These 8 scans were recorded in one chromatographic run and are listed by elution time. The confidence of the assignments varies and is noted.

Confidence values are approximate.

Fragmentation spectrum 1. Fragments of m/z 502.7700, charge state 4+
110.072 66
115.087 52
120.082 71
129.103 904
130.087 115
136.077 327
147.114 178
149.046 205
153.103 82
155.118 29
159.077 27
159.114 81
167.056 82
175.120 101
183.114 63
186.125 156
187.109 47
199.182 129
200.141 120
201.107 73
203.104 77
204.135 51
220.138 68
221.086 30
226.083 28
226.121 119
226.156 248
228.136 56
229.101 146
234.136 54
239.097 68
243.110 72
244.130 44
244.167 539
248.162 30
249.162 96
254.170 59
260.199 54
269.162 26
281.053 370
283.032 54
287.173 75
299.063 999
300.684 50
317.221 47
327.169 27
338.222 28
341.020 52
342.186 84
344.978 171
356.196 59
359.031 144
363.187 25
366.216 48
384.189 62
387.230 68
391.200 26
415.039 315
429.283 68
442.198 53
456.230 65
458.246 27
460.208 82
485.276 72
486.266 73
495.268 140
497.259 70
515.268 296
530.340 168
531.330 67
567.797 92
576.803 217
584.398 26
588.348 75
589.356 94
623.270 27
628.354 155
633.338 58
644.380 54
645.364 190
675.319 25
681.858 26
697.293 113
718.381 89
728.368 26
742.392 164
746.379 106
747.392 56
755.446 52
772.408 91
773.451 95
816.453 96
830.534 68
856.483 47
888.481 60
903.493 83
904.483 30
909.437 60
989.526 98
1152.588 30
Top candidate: TGKPMINLYTDKDTGKPK isolated at M+1 (likely, 65%); TGKPMIN[Deamidated]LYTDKDTGKPK (long shot, 25%)
Deamidation and a 13C precursor both add about 1 Da.
Taxon: Homo sapiens
Explained peaks (first sequence):
  129.103 y1-H2O
  130.087 y1-NH3
  136.077 Y immonium
  147.114 y1
  159.077 b2
  226.156 y2-H2O
  244.167 y2
  269.162 b3-H2O
  287.173 b3
  342.186 int(PMI)
  363.187 b7-NH3^2
  366.216 b4-H2O
  387.230 y7^2
  391.200 int(NLY)
  429.283 y4
  456.230 int(PMIN)
  460.208 int(TDKD)
  486.266 y9-H2O^2
  495.268 y9^2
  497.259 b5-H2O
  515.268 b5
  530.340 y5
  567.797 y10-H2O^2
  576.803 y10^2
  628.354 b6
  633.338 y11^2
  645.364 y6
  681.858 b12^2
  742.392 b7
  755.446 y7-H2O
  773.451 y7
  888.481 y8
  989.526 y9
  1152.588 y10

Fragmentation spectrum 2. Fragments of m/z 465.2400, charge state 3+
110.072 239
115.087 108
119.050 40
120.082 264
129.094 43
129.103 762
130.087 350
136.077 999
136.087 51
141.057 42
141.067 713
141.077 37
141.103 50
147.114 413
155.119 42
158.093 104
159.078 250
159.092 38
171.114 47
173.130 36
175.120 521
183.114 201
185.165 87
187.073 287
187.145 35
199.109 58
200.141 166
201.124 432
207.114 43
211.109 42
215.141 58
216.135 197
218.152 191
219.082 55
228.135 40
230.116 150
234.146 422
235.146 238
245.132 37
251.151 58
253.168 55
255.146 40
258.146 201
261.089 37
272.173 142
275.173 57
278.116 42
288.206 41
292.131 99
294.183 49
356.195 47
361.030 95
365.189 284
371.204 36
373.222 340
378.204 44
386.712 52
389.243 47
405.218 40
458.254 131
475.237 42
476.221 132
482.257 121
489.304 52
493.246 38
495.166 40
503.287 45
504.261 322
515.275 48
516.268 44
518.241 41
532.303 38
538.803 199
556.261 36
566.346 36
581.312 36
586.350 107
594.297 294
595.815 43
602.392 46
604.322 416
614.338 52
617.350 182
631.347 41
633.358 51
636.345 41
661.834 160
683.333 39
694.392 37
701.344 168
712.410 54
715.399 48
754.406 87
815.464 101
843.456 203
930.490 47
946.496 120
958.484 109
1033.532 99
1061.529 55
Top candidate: ADMLRNVTQMSK (near certain, 99%)
Modified residues: none | Taxon: Homo sapiens
Explained peaks:
  129.103 y1-H2O
  130.087 y1-NH3
  147.114 y1
  159.078 a2
  187.073 b2
  216.135 y2-H2O
  234.146 y2
  365.189 y3
  475.237 y4-H2O
  476.221 y4-NH3
  482.257 y8^2
  493.246 y4
  515.275 int(MLRN)
  538.803 y9^2
  594.297 y5
  604.322 y10^2
  661.834 y11^2
  683.333 b6-H2O
  701.344 b6

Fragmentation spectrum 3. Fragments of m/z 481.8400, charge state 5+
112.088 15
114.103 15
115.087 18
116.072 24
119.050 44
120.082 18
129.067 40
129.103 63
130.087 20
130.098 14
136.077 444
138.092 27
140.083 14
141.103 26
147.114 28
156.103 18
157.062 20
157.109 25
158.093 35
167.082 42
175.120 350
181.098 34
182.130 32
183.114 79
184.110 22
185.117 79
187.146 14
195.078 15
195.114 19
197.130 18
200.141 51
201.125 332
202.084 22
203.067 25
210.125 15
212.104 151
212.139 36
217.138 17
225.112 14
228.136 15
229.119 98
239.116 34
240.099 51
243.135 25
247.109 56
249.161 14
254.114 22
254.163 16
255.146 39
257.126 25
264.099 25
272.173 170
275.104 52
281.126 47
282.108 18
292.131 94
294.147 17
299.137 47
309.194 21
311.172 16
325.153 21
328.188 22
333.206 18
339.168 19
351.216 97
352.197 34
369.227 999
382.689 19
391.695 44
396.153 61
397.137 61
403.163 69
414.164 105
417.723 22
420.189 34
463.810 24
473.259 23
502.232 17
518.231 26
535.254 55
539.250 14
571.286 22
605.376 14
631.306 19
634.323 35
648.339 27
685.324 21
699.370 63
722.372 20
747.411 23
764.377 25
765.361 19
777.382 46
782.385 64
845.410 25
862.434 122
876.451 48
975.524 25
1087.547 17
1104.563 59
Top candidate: DLVKENYLEYQQ[Deamidated]VPNSDPPR (toss-up, 50%); DLVKENYLEYQ[Deamidated]QVPNSDPPR (toss-up, 45%)
Too few site-determining ions to place the modification firmly.
Taxon: Homo sapiens
Explained peaks (first sequence):
  112.088 R-NH3 immonium
  136.077 Y immonium
  157.109 y1-H2O
  158.093 y1-NH3
  175.120 y1
  184.110 int(PN-CO)
  185.117 y3^2
  195.114 int(PP)
  197.130 int(VP)
  201.125 a2
  202.084 int(NS)
  203.067 int(SD)
  212.104 int(PN)
  229.119 b2
  243.135 int(LE)
  254.163 y2-H2O
  255.146 y2-NH3
  272.173 y2
  281.126 int(PNS-H2O)
  292.131 int(YQ)
  299.137 int(PNS)
  311.172 int(VPN)
  328.188 b3
  351.216 y3-H2O
  352.197 y3-NH3
  369.227 y3
  382.689 y7-H2O^2
  391.695 y7^2
  414.164 int(PNSD)
  535.254 int(KENY)
  571.286 y5
  634.323 b10^2
  685.324 y6
  699.370 b6
  764.377 y7-H2O
  765.361 y7-NH3
  782.385 y7
  845.410 b7-NH3
  862.434 b7
  975.524 b8
  1087.547 b9-NH3
  1104.563 b9

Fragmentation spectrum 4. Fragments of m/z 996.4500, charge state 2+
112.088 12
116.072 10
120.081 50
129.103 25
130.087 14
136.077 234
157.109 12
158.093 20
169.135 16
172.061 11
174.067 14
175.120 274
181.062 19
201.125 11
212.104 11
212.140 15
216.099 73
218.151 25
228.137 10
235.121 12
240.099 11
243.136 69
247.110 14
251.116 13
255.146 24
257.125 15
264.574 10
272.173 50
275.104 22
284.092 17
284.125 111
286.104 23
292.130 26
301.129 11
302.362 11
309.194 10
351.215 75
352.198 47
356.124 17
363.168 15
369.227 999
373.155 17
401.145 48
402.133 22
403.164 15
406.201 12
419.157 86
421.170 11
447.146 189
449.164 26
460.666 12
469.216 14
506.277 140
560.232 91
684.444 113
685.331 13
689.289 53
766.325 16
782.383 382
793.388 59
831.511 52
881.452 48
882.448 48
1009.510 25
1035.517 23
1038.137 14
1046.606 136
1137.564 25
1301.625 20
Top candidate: [Carbamyl]-ENYLEYQQVPNSDPPR (very likely, 90%)
Modified residues: carbamylation on the N-terminus | Taxon: Homo sapiens
Explained peaks:
  112.088 R-NH3 immonium
  136.077 Y immonium
  157.109 y1-H2O
  158.093 y1-NH3
  175.120 y1
  212.104 int(PN)
  228.137 int(QV)
  243.136 int(LE)
  255.146 y2-NH3
  257.125 int(QQ)
  272.173 y2
  292.130 int(YQ)
  351.215 y3-H2O
  352.198 y3-NH3
  369.227 y3
  406.201 int(YLE)
  685.331 y6
  782.383 y7
  881.452 y8
  882.448 y8+i
  1009.510 y9
  1137.564 y10

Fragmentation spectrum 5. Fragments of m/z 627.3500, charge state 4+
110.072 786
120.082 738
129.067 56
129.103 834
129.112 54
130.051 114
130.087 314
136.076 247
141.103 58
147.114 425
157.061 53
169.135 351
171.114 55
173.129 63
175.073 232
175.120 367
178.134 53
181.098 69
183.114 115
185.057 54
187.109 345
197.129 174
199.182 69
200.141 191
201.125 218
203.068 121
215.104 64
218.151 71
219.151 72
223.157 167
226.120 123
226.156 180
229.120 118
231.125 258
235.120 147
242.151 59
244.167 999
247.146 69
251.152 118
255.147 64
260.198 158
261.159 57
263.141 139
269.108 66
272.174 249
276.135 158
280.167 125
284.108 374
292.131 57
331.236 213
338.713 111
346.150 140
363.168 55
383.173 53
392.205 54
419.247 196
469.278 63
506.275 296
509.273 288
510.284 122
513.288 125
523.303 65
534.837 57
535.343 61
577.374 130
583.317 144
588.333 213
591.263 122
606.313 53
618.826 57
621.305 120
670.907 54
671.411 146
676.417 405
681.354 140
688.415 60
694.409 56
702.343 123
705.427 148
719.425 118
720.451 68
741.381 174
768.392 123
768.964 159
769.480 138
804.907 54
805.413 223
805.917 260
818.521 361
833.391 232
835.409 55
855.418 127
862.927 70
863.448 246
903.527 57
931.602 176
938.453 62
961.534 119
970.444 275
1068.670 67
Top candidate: DSSGNKIMHPVSGKHILQFVAIK (near certain, 99%)
Modified residues: none | Taxon: Homo sapiens
Explained peaks:
  110.072 H immonium
  120.082 F immonium
  129.103 y1-H2O
  130.087 y1-NH3
  147.114 y1
  175.073 a2
  185.057 b2-H2O
  203.068 b2
  260.198 y2
  331.236 y3
  469.278 int(PVSGK)
  534.837 y9^2
  535.343 y9^2+i
  577.374 y5
  670.907 y12^2
  688.415 y6-NH3
  702.343 b7
  705.427 y6
  720.451 y13^2
  768.964 y14^2
  818.521 y7
  833.391 b8
  931.602 y8
  970.444 b9
  1068.670 y9

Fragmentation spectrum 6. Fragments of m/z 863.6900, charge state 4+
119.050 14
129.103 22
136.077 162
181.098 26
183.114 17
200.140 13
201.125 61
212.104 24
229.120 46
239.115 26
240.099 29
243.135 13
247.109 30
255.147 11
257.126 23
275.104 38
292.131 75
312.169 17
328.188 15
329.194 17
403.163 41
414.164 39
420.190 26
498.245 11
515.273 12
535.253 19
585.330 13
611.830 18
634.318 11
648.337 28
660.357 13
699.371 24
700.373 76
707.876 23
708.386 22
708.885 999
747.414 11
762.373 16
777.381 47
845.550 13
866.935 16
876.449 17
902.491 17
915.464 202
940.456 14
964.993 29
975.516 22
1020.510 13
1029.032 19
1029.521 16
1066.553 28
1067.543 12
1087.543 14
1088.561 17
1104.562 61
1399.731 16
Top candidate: DLVKENYLEYQQVPNSDPPRYQFLWGPR (near certain, 99%)
Modified residues: none | Taxon: Homo sapiens
Explained peaks:
  136.077 Y immonium
  201.125 a2
  212.104 int(PN)
  229.120 b2
  243.135 int(LE)
  255.147 y2-NH3
  257.126 int(QQ)
  292.131 int(YQ)
  312.169 y3-NH3
  328.188 b3
  329.194 y3
  414.164 int(PNSD)
  420.190 int(YQQ)
  498.245 y4-NH3
  515.273 y4
  535.253 int(KENY)
  585.330 b5
  611.830 y9^2
  634.318 b10^2
  660.357 y10^2
  699.371 b6
  700.373 y11-NH3^2
  708.885 y11^2
  762.373 b12^2
  866.935 y14^2
  915.464 y15^2
  964.993 y16^2
  975.516 b8
  1020.510 y17-NH3^2
  1029.032 y17^2
  1066.553 y8
  1087.543 b9-NH3
  1104.562 b9
  1399.731 y11-NH3

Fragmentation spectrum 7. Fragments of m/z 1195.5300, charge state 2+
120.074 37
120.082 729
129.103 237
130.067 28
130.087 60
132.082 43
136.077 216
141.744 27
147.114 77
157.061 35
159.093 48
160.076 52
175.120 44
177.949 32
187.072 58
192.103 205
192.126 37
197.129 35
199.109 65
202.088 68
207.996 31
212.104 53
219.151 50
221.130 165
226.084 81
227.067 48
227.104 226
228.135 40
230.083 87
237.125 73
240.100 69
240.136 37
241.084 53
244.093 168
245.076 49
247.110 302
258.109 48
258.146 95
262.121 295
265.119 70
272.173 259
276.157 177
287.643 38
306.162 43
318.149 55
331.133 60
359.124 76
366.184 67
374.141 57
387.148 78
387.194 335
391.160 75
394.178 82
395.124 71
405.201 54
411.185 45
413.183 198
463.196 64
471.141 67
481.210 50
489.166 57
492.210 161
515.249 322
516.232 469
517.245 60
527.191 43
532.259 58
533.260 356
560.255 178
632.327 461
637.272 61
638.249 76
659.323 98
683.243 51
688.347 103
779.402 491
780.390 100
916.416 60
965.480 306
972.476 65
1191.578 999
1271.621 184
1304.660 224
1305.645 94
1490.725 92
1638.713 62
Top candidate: YTFN[Deamidated]EDEGELPEWFVQEEK (likely, 65%); YTFNEDEGELPEWFVQEEK isolated at M+1 (long shot, 35%)
Deamidation and a 13C precursor both add about 1 Da.
Taxon: Homo sapiens
Explained peaks (first sequence):
  120.082 F immonium
  129.103 y1-H2O
  130.087 y1-NH3
  136.077 Y immonium
  147.114 y1
  159.093 W immonium
  187.072 int(EG)
  199.109 int(PE-CO)
  227.067 int(N[Deamidated]E-H2O)
  227.104 int(PE)
  228.135 int(VQ)
  237.125 a2
  240.100 int(QE-H2O)
  245.076 int(N[Deamidated]E)
  247.110 b2-H2O
  258.109 int(QE)
  258.146 y2-H2O
  265.119 b2
  276.157 y2
  387.194 y3-H2O
  394.178 b3-H2O
  405.201 y3
  413.183 int(PEW)
  515.249 y4-H2O
  516.232 y4-NH3
  533.260 y4
  560.255 int(PEWF)
  632.327 y5
  638.249 b5-H2O
  659.323 int(PEWFV)
  779.402 y6
  965.480 y7
  1191.578 y9
  1304.660 y10
  1490.725 y12

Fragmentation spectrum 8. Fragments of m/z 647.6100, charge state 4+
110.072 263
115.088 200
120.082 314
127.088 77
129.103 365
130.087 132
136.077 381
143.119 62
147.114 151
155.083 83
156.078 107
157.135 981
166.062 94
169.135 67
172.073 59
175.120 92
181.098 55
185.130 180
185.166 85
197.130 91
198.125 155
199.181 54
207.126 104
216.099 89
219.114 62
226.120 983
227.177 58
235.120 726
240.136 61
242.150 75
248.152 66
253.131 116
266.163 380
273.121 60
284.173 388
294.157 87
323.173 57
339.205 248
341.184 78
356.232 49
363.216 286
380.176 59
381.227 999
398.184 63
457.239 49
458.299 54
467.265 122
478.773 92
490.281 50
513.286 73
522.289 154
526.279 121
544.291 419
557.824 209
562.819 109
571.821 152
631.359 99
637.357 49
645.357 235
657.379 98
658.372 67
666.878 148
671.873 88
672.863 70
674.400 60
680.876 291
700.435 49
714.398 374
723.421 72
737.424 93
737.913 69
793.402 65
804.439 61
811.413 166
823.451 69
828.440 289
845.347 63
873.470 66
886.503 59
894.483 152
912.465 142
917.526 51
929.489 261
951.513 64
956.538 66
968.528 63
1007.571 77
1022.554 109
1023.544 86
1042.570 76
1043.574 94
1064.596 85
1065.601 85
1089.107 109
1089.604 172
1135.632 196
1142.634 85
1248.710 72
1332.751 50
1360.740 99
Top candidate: AIPQLQ[Deamidated]GYLRSVFALTNGIYPHK (toss-up, 55%); AIPQ[Deamidated]LQGYLRSVFALTNGIYPHK (toss-up, 40%)
Too few site-determining ions to place the modification firmly.
Taxon: Homo sapiens
Explained peaks (first sequence):
  110.072 H immonium
  120.082 F immonium
  129.103 y1-H2O
  130.087 y1-NH3
  136.077 Y immonium
  147.114 y1
  157.135 a2
  185.130 b2
  266.163 y2-H2O
  273.121 int(TNG)
  284.173 y2
  339.205 int(IPQ)
  363.216 y3-H2O
  381.227 y3
  398.184 int(YPH)
  490.281 int(GYLR)
  526.279 y4-H2O
  544.291 y4
  657.379 y5
  714.398 y6
  737.913 b13^2
  811.413 y7-NH3
  828.440 y7
  912.465 y8-NH3
  929.489 y8
  968.528 y17^2
  1042.570 y9
  1043.574 y9+i
  1089.604 y19^2

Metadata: Species of origin: Homo sapiens. Digestion was done with trypsin. Fragmentation method: HCD.